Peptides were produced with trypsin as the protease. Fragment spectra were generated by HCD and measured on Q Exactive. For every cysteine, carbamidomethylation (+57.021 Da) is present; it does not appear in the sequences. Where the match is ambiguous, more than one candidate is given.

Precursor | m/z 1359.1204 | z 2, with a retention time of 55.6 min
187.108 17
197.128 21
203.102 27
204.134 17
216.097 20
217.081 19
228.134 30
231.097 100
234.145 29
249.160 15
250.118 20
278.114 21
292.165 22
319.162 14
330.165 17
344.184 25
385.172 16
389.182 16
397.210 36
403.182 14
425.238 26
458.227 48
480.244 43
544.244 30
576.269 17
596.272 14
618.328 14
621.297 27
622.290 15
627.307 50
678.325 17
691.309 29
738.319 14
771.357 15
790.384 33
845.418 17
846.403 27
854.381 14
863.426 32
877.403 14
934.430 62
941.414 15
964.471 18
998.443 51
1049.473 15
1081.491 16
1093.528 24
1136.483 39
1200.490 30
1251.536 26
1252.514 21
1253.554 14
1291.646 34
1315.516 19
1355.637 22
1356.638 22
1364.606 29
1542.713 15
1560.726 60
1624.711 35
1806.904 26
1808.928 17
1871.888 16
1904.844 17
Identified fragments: y2 at 234.15, y3 at 397.21, y4 at 544.24, y5 at 691.31, y6 at 854.38, y7 at 941.41, y8 at 998.44, y10 at 1200.49, y11 at 1315.52, y14 at 1624.71, b2 at 231.10, b3 at 344.18, b4 at 458.23, b5 at 621.30, b7 at 863.43, b8 at 964.47, b9 at 1093.53, y4-CH4SO at 480.24, y8-CH4SO at 934.43, y12-CH4SO at 1364.61, y14-CH4SO at 1560.73, b7-H2O at 845.42, b7-NH3 at 846.40, a2 at 203.10, internal PVLD at 425.24
Rank 1: TELNYKNTEPVLDSDGSYFM(ox)YSK
Confidence: confident
Next best: none
Formula: C120H177N27O43S; Monoisotopic mass: 2716.2214 Da; Bond coverage: 16 of 22; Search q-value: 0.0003; Precursor neutral mass: 2716.226 Da; Order taken from the database: T1-E2, K6-N7, P10-L12, S14-D15, S22-K23